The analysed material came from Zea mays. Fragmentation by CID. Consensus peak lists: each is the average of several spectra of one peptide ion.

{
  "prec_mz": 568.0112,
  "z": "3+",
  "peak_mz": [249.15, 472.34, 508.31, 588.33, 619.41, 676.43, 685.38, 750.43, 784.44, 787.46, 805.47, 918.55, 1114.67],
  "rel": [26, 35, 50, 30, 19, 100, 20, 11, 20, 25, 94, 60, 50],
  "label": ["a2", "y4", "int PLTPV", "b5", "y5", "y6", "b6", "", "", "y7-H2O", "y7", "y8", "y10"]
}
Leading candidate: YIPLTPVLEGFVILK (confident, 99%)
Calculated monoisotopic mass: 1701.0117 Da